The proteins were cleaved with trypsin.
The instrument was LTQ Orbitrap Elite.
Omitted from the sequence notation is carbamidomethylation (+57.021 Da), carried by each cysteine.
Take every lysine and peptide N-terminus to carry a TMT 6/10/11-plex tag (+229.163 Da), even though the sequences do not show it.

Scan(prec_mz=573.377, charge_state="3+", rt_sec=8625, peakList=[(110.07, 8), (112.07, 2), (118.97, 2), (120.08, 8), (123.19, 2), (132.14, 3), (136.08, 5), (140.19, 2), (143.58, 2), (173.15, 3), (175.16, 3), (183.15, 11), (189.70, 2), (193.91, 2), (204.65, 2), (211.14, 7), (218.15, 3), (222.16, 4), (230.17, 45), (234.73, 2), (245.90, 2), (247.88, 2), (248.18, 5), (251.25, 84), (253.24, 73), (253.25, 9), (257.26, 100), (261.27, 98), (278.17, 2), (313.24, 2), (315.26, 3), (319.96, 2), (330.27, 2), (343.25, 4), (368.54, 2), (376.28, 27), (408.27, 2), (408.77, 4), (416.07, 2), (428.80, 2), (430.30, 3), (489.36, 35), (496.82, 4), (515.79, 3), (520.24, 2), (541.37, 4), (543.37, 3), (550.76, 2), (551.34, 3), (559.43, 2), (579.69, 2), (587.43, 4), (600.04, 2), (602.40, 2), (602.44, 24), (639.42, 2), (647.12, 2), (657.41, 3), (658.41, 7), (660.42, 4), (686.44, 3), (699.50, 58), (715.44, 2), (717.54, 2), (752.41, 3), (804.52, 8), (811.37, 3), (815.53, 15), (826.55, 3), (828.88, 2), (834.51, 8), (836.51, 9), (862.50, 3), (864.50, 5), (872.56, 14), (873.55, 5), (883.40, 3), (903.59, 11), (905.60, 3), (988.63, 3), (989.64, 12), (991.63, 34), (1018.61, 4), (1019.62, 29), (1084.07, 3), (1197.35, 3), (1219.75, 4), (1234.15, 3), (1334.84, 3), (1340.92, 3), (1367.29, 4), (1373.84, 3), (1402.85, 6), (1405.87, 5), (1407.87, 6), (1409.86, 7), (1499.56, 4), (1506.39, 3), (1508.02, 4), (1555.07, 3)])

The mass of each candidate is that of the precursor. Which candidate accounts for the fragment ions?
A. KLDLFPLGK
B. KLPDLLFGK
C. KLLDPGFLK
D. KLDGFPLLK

Answer: D
How many b and y ions does each candidate match? 6 for A, 3 for B, 4 for C and 11 for D.

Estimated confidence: almost certain, 99%
Fragment matches: 699.50 (y4); 230.17 (cleaved tag); 489.36 (y2); 991.63 (a5); 1019.62 (b5); 376.28 (y1); 602.44 (y3); 815.53 (b3); 872.56 (b4); 903.59 (y6); 120.08 (Imm-F); 1018.61 (y7); 587.43 (b1); 559.43 (a1); 408.27 (b3²⁺)